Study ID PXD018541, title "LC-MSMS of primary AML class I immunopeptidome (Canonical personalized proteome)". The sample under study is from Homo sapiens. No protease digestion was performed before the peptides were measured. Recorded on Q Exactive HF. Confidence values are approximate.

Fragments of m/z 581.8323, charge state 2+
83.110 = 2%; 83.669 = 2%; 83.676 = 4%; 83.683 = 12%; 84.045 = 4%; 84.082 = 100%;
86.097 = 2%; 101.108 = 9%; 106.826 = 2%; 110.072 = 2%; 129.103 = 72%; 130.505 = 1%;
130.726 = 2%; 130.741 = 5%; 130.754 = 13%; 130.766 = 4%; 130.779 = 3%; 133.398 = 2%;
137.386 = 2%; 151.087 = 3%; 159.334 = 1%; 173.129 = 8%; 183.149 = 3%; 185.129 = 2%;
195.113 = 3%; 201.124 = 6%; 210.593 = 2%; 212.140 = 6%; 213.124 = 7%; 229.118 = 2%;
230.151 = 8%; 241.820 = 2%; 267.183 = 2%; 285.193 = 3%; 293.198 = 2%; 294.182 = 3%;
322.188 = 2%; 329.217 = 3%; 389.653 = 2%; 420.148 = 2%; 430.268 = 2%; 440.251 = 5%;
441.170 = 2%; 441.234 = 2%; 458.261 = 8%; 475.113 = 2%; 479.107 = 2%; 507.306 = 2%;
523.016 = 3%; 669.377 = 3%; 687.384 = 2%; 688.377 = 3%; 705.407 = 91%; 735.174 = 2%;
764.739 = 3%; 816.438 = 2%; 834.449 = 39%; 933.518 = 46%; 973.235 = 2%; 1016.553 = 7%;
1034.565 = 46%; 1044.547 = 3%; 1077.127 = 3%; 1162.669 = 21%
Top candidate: KTVEPTGKRF (prob. 0.99)
Mods: none; Formula: C52H87N15O15; Monoisotopic mass: 1161.6506 Da; Intensity explained: 66%; Cleavages seen: 6 of 9; From protein: RNA-binding protein RO60 (RO60, P10155); Species: Homo sapiens
Peak labels:
immonium K-NH3	84.082
y6	705.407
y9	1034.565
y8	933.518
y7	834.449
a1	101.108
internal TV-CO	173.129
b2	230.151
b4	458.261
y9-H2O	1016.553
b2-NH3	213.124
internal TV	201.124
b2-H2O	212.140
b4-H2O	440.251
immonium E-H2O	84.045
b3	329.217
y6-NH3	688.377
y7-H2O	816.438
internal VE	229.118
y2	322.188
y4	507.306
a4	430.268
b4-NH3	441.234